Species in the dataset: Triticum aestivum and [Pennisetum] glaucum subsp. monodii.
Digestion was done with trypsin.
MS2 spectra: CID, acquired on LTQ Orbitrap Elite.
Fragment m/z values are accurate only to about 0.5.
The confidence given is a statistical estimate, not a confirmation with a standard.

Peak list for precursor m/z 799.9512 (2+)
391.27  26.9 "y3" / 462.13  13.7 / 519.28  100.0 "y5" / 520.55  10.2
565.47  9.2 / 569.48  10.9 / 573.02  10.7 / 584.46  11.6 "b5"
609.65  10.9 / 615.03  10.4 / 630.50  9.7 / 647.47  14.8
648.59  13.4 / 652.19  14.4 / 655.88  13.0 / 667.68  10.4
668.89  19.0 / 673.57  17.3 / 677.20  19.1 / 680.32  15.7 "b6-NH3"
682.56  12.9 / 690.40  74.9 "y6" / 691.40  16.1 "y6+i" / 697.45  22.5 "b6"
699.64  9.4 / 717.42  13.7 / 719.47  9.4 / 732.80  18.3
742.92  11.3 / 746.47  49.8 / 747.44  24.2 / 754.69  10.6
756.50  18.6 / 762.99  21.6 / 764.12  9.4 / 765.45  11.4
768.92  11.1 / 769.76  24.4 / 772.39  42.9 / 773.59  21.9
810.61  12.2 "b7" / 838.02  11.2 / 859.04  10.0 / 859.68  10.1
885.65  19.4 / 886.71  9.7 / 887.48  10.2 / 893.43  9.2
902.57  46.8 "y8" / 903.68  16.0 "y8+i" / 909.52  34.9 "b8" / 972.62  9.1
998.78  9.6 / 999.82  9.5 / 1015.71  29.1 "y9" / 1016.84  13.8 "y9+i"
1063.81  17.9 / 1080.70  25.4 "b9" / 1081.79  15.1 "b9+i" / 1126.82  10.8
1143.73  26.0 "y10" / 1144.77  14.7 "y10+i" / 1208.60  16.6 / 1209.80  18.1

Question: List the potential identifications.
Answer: LDQVQLIVK[Carbamyl]GASER [fairly high, 90%]

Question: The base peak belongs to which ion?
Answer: The signal at m/z 519.28 corresponds to y5, namely the last 5 residues (GASER), charge 1+.

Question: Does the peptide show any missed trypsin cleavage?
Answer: No.

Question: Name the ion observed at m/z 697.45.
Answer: The ion b6 gives the peak at m/z 697.45; it corresponds to the first 6 residues (LDQVQL), charge 1+.